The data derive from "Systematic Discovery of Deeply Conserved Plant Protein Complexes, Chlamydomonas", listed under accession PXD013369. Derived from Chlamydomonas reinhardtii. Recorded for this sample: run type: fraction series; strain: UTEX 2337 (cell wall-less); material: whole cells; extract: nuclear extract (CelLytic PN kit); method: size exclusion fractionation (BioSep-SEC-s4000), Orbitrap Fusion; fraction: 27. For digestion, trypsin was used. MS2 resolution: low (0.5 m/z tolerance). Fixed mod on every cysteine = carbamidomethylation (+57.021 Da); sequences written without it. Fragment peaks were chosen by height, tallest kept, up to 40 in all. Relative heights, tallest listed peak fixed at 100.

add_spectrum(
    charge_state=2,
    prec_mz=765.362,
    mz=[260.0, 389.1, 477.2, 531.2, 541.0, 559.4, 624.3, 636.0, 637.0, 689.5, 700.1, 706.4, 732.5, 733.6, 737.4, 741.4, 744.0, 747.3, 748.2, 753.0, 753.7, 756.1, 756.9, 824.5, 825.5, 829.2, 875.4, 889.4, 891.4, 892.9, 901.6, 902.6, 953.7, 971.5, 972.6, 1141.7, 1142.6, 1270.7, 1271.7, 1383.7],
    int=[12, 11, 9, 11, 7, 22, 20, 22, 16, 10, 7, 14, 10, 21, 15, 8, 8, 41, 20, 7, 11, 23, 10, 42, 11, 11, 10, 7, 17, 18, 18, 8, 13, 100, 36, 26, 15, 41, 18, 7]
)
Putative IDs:
1. MQEGIFSLM[+15.9949]QMAK | 95%
2. MQEGIFSLMQM[+15.9949]AK | 5%
Too few site-determining ions to place the modification firmly.
Calculated monoisotopic mass: 1528.7088 Da
Explained intensity: 61%
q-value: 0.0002
From protein: CoA carboxyltransferase N-terminal domain-containing protein (CHLRE_12g484000v5, A0A2K3D1L8)
Protein positions: 212-224
Fragment annotation (first sequence): y4 477.2, y5 624.3, y6 737.4, y7 824.5, y8 971.5, y10 1141.7, y11 1270.7, y11++ 636.0, y12++ 700.1, b2 260.0, b3 389.1, b5 559.4, b6 706.4, b12 1383.7, b8-NH3 889.4, a5 531.2, y7 iso1 825.5, y8 iso1 972.6, y10 iso1 1142.6, y11 iso1 1271.7